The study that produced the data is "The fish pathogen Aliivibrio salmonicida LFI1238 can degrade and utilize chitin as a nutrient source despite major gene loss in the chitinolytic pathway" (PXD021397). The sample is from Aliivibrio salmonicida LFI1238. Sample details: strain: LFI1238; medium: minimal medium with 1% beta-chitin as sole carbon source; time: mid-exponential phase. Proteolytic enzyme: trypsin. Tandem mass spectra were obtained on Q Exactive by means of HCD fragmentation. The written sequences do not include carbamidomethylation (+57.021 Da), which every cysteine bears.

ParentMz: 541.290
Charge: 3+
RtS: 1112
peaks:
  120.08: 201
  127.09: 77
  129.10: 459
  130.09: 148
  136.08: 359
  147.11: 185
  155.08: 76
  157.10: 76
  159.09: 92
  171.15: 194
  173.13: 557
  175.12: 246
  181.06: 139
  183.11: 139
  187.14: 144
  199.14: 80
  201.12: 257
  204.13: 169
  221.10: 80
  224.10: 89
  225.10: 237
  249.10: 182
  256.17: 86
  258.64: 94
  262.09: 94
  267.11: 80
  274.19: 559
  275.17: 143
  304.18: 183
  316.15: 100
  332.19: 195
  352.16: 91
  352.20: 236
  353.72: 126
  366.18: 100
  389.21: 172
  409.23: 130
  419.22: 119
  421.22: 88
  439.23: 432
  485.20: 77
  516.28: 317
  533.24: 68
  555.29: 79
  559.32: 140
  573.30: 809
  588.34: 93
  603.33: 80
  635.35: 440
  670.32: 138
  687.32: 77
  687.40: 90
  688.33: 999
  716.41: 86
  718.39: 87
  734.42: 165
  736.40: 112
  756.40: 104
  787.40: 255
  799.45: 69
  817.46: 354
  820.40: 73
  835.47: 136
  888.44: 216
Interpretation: TIHSPVVTVDGPSGAGK (secure, 99%)
Elemental formula: C70H116N20O24; Theoretical neutral mass: 1620.8471 Da; Intensity explained: 67%; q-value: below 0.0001; Protein: Cytidylate kinase (cmk, B6EIX9); Location: 2-18; Species: Aliivibrio salmonicida; Observed mass: 1620.848 Da
Peak assignments: y1+ = 147.11 | y2+ = 204.13 | y3+ = 275.17 | y4+ = 332.19 | y5+ = 419.22 | y6+ = 516.28 | y6++ = 258.64 | y7+ = 573.30 | y8+ = 688.33 | y9+ = 787.40 | y10+ = 888.44 | b3+ = 352.20 | b4+ = 439.23 | b6+ = 635.35 | b7+ = 734.42 | b8+ = 835.47 | y1-H2O+ = 129.10 | y1-NH3+ = 130.09 | y7-H2O+ = 555.29 | y8-H2O+ = 670.32 | b4-H2O+ = 421.22 | b7-H2O+ = 716.41 | b8-H2O+ = 817.46 | b8-H2O++ = 409.23 | a2+ = 187.14 | internal-GP-CO = 127.09 | internal-GP = 155.08 | internal-VV-CO = 171.15 | internal-VT-CO = 173.13 | internal-VT-H2O = 183.11 | internal-VV = 199.14 | internal-VT = 201.12 | internal-HS = 225.10 | internal-TVD = 316.15